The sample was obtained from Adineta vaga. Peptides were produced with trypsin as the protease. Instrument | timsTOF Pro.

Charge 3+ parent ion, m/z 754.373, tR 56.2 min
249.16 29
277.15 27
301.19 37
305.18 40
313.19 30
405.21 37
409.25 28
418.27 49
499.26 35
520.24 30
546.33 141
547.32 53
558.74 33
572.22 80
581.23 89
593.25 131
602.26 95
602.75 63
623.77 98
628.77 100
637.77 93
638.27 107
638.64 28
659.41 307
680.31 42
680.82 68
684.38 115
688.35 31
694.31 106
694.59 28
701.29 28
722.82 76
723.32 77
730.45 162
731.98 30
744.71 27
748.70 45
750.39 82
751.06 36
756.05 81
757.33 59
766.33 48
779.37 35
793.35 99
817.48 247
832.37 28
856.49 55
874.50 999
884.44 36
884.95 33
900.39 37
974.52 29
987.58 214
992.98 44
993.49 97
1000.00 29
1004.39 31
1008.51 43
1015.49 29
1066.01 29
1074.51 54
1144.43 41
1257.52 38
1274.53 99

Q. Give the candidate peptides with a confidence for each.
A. IYQDNHETDSALGSALQIASK, probability 0.99

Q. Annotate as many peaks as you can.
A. y3 (305.18), y4 (418.27), y5 (546.33), y6 (659.41), y7 (730.45), y8 (817.48), y8++ (409.25), y9 (874.50), y10 (987.58), y19++ (992.98), y20++ (1074.51), b2 (277.15), b3 (405.21), b4 (520.24), b7 (900.39), b9++ (558.74), b11 (1274.53), b11++ (637.77), b12++ (694.31), b13++ (722.82), b14++ (766.33), y9-H2O (856.49), y20-NH3++ (1066.01), b10-H2O++ (593.25), b11-H2O++ (628.77), b14-H2O++ (757.33), b15-NH3++ (793.35), a2 (249.16), precursor-NH3+++ (748.70), int. ALQ (313.19), b11++ isotope (638.27), b13++ isotope (723.32), y19++ isotope (993.49)

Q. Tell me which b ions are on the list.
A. b2, b3, b4, b7, b9, b11, b12, b13 and b14.

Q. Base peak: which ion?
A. That peak, m/z 874.50, is y9: the last 9 residues (GSALQIASK), charge 1+.